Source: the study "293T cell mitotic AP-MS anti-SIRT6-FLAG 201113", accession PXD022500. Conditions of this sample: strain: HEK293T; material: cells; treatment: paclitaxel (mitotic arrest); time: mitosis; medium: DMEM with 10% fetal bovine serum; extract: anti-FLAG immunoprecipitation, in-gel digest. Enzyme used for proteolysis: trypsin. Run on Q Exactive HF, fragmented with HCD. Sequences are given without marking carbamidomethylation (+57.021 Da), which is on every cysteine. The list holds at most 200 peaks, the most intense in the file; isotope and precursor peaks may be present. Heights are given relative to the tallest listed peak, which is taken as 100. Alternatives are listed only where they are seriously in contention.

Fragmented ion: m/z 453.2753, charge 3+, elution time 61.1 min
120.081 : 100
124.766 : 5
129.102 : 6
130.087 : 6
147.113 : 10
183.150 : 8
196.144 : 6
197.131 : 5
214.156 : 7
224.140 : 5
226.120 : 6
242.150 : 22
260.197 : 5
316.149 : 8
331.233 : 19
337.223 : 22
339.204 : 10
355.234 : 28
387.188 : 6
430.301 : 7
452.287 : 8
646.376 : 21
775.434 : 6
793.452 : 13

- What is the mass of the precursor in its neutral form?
  With 1.00728 as the proton mass, (m/z − 1.00728) × 3 = 1356.804 Da.

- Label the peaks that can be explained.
  147.11 (y1); 260.20 (y2); 331.23 (y3); 430.30 (y4); 646.38 (y6); 793.45 (y7); 242.15 (b2); 355.23 (b3); 129.10 (y1-18); 130.09 (y1-17); 775.43 (y7-18); 224.14 (b2-18); 337.22 (b3-18); 214.16 (a2); 316.15 (int(TDV)); 387.19 (int(TDVA)); 120.08 (F immonium)

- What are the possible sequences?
  1. QLIPIFTDVALK - 0.99

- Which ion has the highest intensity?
  You are looking at F immonium at m/z 120.081, which corresponds to the immonium ion of phenylalanine.